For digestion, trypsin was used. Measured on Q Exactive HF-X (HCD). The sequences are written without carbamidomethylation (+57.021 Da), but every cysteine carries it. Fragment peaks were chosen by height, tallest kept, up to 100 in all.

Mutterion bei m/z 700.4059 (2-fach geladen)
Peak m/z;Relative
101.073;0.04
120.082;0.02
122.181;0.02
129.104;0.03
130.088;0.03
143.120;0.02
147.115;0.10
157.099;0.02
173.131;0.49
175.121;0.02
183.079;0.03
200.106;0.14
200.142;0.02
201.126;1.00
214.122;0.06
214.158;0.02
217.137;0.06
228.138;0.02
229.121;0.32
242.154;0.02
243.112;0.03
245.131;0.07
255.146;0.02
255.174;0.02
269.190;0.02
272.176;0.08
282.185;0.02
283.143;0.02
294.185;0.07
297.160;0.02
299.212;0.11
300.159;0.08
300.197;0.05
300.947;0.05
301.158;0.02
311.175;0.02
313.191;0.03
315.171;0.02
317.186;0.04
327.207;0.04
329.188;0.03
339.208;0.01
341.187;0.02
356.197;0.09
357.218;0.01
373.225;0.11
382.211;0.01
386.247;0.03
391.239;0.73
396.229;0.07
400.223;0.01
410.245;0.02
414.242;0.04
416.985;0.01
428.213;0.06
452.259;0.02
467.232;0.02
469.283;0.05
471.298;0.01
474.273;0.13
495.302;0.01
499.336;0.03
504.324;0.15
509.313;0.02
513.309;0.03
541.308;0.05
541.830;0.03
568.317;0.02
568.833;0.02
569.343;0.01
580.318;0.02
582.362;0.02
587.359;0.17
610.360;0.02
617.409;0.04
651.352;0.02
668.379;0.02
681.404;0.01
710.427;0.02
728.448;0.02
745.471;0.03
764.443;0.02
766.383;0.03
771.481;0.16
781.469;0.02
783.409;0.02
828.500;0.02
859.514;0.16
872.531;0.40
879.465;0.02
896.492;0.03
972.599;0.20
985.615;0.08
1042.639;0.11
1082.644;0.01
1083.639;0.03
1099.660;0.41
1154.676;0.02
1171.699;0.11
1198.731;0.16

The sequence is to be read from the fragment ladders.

A neutral mass of 1398.797 Da follows from the precursor at m/z 700.4059 with charge 2+.

In the y series, reading runs from the C-terminus and begins at water plus a proton (19.018):
y1 147.115: +128.097 = K
y2 294.185: +147.070 = F
y3 391.239: +97.054 = P
y4 504.324: +113.085 = L/I
y5 617.409: +113.085 = L/I
y6 745.471: +128.062 = Q
y7 859.514: +114.043 = N
y8 972.599: +113.085 = L/I
y10 1171.699: +199.100 = a gap that may be A + Q (this step gives no order)
Intact peptide (MH+) less the final y ion: 228.11 = a gap that may be D + L/I, or E + V, or M + P, or N + N (this step gives no order)

The b series is read from the N-terminus and starts from a proton (1.007):
b2 229.121: +228.114 = a gap that may be D + L/I, or E + V (this step gives no order)
b3 300.159: +71.038 = A
b5 541.308: +241.149 = a gap that may be L/I + Q (this step gives no order)
b7 783.409: +242.101 = a gap that may be N + Q (this step gives no order)
b8 896.492: +113.083 = L/I

Given the precursor mass, the b ion at 300.159 and the y ion at 972.599 break bonds that are 128.05 apart: Q

Sequence with mass gaps: [228.114]AQLNQLLPFK. L is written for L/I.

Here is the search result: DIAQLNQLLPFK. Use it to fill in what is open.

DI weighs 228.111, for the gap of 228.114.
Calculated mass 1398.787 Da; observed 1398.797 Da.

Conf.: high, 90%
Fragment assignments:
y1	147.115
y2	294.185
y3	391.239
y4	504.324
y5	617.409
y6	745.471
y7	859.514
y8	972.599
y10	1171.699
b2	229.121
b3	300.159
b5	541.308
b7	783.409
b8	896.492
y1-H2O	129.104
y1-NH3	130.088
y6-NH3	728.448
y9-NH3	1083.639
y10-NH3	1154.676
b7-NH3	766.383
b8-NH3	879.465
a2	201.126
a5	513.309
int. AQ	200.106
int. LN-CO	200.142
int. QL-CO	214.158
int. PF-CO	217.137
int. LN	228.138
int. QL	242.154
int. NQ	243.112
int. PF	245.131
int. IAQ	313.191
int. QLN	356.197
int. LNQL	469.283
immonium Q	101.073
immonium F	120.082